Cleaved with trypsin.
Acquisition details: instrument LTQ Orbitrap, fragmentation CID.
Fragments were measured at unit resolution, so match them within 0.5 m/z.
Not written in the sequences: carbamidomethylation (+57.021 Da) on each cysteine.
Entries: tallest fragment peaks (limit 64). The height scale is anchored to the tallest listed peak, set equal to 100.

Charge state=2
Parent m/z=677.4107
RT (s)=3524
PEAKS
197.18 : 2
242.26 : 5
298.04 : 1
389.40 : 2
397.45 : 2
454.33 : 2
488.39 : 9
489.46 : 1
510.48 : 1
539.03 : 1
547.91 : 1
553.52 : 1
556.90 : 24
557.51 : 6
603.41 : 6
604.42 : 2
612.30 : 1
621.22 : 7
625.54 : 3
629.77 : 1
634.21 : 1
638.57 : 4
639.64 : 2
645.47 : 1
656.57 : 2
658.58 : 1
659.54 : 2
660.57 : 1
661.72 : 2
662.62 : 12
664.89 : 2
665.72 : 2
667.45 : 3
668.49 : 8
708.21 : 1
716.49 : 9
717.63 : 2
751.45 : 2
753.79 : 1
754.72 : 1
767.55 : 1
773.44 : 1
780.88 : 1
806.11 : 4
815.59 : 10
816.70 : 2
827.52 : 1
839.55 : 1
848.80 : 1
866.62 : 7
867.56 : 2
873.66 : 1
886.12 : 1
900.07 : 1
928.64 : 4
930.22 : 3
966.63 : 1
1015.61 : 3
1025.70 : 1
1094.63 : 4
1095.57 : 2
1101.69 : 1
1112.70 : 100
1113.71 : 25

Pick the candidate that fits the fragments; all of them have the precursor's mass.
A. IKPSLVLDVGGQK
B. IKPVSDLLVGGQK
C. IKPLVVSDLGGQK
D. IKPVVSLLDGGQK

(A)
A count of matched b and y ions gives 15 for A, 10 for B, 7 for C and 7 for D.

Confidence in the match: 0.99
Annotated peaks:
b2 242.26
y5 488.39
y5 iso1 489.46
y11^2 556.90
y6 603.41
y6 iso1 604.42
y12^2 621.22
b6 638.57
b6 iso1 639.64
p-18^2 668.49
y7 716.49
y7 iso1 717.63
b7 751.45
y8 815.59
y8 iso1 816.70
b8 866.62
b8 iso1 867.56
y9 928.64
y10 1015.61
y11-18 1094.63
y11-18 iso1 1095.57
y11 1112.70
y11 iso1 1113.71